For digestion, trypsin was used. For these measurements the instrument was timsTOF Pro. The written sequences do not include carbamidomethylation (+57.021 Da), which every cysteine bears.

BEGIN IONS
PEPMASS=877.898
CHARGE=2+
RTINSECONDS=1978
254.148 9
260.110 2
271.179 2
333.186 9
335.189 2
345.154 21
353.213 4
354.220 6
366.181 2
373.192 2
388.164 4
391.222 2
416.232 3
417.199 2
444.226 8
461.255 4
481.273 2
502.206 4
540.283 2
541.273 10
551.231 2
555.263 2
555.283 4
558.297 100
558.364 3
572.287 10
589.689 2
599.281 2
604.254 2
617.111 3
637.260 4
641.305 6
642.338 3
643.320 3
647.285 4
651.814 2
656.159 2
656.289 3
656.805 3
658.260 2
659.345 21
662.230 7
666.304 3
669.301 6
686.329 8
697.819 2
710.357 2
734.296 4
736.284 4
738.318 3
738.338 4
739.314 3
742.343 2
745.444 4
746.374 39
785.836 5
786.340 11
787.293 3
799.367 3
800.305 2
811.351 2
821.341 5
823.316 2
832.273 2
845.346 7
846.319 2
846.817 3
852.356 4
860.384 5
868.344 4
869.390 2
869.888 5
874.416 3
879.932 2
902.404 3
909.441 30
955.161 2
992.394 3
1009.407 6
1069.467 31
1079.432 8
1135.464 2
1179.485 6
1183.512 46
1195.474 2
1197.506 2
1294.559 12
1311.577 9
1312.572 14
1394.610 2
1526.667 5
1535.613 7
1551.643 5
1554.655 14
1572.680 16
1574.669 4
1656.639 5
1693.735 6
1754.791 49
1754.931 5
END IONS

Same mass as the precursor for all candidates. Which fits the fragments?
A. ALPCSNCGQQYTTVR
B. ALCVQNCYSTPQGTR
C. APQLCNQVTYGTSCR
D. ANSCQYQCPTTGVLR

B: ALCVQNCYSTPQGTR. The b and y ion matches total 1 for A, 18 for B, 0 for C and 0 for D.

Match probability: 99%
What each peak is:
- y3, 333.186
- b3, 345.154
- internal LCV, 373.192
- internal CVQ, 388.164
- a4, 416.232
- b4, 444.226
- y4, 461.255
- internal CVQN, 502.206
- y5-H2O, 540.283
- y5-NH3, 541.273
- b5-NH3, 555.263
- y5, 558.297
- b5, 572.287
- y11-H2O^2+, 647.285
- y11^2+, 656.289
- y6, 659.345
- b6-NH3, 669.301
- b6, 686.329
- y7, 746.374
- y13^2+, 785.836
- prec-NH3^2+, 869.390
- prec-NH3^2+ M+1, 869.888
- y8, 909.441
- b8-NH3, 992.394
- b8, 1009.407
- y9, 1069.467
- b9-NH3, 1079.432
- b10-H2O, 1179.485
- y10, 1183.512
- b10, 1197.506
- b11, 1294.559
- y11, 1311.577
- y11 M+1, 1312.572
- prec, 1754.791